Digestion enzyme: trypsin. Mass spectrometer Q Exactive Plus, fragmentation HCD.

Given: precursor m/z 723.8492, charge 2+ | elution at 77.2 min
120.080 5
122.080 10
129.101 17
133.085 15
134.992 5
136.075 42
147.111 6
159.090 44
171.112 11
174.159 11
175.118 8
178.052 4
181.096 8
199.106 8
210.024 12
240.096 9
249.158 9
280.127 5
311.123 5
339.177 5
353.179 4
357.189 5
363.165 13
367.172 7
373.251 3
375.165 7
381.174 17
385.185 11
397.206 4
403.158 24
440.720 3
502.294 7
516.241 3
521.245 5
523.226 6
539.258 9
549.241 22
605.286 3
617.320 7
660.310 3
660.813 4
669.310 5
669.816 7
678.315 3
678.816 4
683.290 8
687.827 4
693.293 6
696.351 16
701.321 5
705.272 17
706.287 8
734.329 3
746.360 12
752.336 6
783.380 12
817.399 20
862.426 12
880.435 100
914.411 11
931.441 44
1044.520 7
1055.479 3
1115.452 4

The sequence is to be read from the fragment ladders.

In neutral form, the 2+ precursor at m/z 723.8492 has a mass of 1445.684 Da.

y series read C-terminus first; origin at water plus a proton (19.018):
y1 175.118: +156.100 = R
y3 373.251: +198.133 = a mass that would fit V + V
y4 502.294: +129.043 = E
y5 617.320: +115.026 = D
y6 746.360: +129.040 = E
y7 817.399: +71.039 = A
y8 931.441: +114.042 = N
y9 1044.520: +113.079 = L/I
Taking the last y ion from MH+ leaves 402.17 = residues not identified by this step

Beginning at a proton (1.007), read the b ions from the N-terminus:
b ion 240.096: +239.089 = residues not identified by this step
b ion 403.158: +163.062 = Y
b ion 516.241: +113.083 = L/I
b ion 701.321: +185.080 = maybe A + N, or G + Q; order not shown

From these steps alone: [gap 239.089]YLNAEDE[gap 198.133]R. L is written for L/I.

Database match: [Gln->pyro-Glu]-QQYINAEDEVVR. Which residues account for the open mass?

The gap of 239.089 is [Gln->pyro-Glu]-QQ, calculated 239.091.
The gap of 198.133 is VV, calculated 198.137.
The peptide's calculated mass is 1445.679 Da.

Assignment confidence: near certain
Annotation: Y immonium = 136.08, y1+ = 175.12, b2+ = 240.10, y3+ = 373.25, a3+ = 375.17, b3+ = 403.16, y4+ = 502.29, b4+ = 516.24, y5+ = 617.32, b6+ = 701.32, y6+ = 746.36, y7+ = 817.40, y8-NH3+ = 914.41, y8+ = 931.44, y9+ = 1044.52